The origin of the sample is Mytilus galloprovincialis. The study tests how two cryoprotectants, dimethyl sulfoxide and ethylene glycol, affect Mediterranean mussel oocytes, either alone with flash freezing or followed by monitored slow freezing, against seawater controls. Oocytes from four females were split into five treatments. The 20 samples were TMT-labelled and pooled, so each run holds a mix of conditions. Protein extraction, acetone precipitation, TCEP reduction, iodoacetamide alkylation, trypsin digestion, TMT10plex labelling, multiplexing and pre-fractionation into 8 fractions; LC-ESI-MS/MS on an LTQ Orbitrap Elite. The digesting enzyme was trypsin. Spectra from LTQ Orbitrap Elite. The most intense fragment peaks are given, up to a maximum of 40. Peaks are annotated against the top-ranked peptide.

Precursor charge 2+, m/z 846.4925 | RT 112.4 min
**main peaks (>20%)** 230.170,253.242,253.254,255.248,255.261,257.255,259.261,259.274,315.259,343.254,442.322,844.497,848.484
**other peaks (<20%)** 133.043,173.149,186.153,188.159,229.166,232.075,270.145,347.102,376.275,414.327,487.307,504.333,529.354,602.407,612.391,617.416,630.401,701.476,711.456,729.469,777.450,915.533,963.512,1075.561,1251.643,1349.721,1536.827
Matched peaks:
* 376.275 = y_1 +K[+229.1629]
* 504.333 = y_2 +Q
* 617.416 = y_3 +I
* 777.450 = y_4 +C[+57.0215]
* 848.484 = y_5 +A
* 963.512 = y_6 +N[+0.9840]
* 1349.721 = y_10
* 343.254 = b_1 +[+229.1629]-L
* 442.322 = b_2 +V
* 529.354 = b_3 +S
* 630.401 = b_4 +T
* 729.469 = b_5 +V
* 844.497 = b_6 +N[+0.9840]
* 915.533 = b_7 +A
* 1075.561 = b_8 +C[+57.0215]
* 487.307 = y_2-NH3
* 612.391 = b_4-H2O
* 711.456 = b_5-H2O
* 315.259 = a_1
* 414.327 = a_2
* 602.407 = a_4
* 701.476 = a_5
* 347.102 = internal-N[+0.9840]AC[+57.0215]
* 133.043 = imm C(cam)
* 230.170 = whole tag
Potential peptides:
#1 [+229.1629]-LVSTVN[+0.9840]AC[+57.0215]IQK[+229.1629]	99%
Theoretical neutral mass: 1690.9693 Da; Mass error: +0.7 ppm; Matched intensity: 50%; Bonds covered: 10 of 10; Neutral mass: 1690.970 Da